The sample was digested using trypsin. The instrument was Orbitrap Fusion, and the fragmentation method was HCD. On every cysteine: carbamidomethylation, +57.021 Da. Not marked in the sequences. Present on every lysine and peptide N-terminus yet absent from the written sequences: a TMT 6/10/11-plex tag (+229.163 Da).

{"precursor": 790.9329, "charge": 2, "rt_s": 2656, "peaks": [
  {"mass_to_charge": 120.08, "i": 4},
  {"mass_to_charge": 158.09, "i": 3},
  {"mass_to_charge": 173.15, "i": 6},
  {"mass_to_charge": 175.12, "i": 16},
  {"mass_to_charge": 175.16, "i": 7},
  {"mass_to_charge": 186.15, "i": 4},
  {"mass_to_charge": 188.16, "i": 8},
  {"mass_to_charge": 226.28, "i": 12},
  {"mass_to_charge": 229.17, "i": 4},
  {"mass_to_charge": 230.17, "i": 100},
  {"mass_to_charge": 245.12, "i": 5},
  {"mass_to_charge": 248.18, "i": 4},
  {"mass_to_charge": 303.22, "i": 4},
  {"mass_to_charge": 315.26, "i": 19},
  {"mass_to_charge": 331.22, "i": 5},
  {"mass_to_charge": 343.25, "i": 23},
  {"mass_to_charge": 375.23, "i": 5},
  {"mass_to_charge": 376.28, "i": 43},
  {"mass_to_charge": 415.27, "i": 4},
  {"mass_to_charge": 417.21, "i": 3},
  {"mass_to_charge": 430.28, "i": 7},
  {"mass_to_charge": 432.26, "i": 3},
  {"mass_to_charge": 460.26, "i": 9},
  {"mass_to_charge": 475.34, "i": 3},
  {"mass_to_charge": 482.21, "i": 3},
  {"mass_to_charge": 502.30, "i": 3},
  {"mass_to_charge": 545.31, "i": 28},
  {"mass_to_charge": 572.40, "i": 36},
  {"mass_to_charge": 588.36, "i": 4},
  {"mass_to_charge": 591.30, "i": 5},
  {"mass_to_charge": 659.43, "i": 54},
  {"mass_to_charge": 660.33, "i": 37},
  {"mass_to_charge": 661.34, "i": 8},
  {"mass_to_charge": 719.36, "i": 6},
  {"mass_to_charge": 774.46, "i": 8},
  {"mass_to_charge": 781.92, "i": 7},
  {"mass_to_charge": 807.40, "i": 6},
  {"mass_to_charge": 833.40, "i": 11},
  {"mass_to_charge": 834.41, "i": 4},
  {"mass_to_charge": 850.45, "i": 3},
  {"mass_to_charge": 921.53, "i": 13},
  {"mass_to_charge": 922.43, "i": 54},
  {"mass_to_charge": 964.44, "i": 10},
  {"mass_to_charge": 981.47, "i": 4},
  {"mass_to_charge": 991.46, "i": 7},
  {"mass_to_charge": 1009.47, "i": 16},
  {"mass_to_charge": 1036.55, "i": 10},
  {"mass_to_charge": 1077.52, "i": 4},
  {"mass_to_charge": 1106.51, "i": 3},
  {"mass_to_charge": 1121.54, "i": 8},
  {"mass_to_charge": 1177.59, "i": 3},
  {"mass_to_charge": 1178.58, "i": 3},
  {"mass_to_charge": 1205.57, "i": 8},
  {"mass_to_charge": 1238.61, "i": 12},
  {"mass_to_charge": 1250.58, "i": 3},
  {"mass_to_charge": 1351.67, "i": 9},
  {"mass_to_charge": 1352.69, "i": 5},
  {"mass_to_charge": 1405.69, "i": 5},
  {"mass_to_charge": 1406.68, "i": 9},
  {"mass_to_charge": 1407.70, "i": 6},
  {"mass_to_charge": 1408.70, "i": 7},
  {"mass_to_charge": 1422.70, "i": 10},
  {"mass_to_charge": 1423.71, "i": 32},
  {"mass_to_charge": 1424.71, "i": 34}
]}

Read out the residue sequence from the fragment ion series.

A neutral mass of 1579.851 Da follows from the precursor at m/z 790.9329 with charge 2+.

y ladder, starting at 19.018 for water plus a proton, read from the C-terminus:
y1 376.28: +357.26 = K(+229.16)
y2 475.34: +99.06 = V
y3 572.40: +97.06 = P
y4 659.43: +87.03 = S
y5 774.46: +115.03 = D
y6 921.53: +147.07 = F
y7 1036.55: +115.02 = D
y9 1238.61: +202.06 = a gap that could be A + M, or D + S
Last y ion to whole peptide (MH+): 342.25 = L/I with the terminal +229.16

b series read N-terminus first; origin at a proton (1.007):
b1 343.25: +342.24 = L/I with the terminal +229.16
b2 430.28: +87.03 = S
b3 545.31: +115.03 = D
b4 660.33: +115.02 = D
b5 807.40: +147.07 = F
b6 922.43: +115.03 = D
b7 1009.47: +87.04 = S
b8 1106.51: +97.04 = P
b9 1205.57: +99.06 = V
Last b ion to MH+ minus water: 357.28 = K(+229.16)

The match is the peptide LSDDFDSPVK. Its calculated mass is 1579.850 Da. The masses do not tell L from I, so that choice is not read from the ladders.

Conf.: very strong, 99%
Explained peaks: 120.08 -> imm(F), 230.17 -> whole tag, 315.26 -> a1, 343.25 -> b1, 376.28 -> y1, 430.28 -> b2, 475.34 -> y2, 545.31 -> b3, 572.40 -> y3, 659.43 -> y4, 660.33 -> b4, 774.46 -> y5, 781.92 -> prec-H2O(2+), 807.40 -> b5, 921.53 -> y6, 922.43 -> b6, 981.47 -> a7, 991.46 -> b7-H2O, 1009.47 -> b7, 1036.55 -> y7, 1106.51 -> b8, 1177.59 -> a9, 1178.58 -> a9 iso1, 1205.57 -> b9, 1238.61 -> y9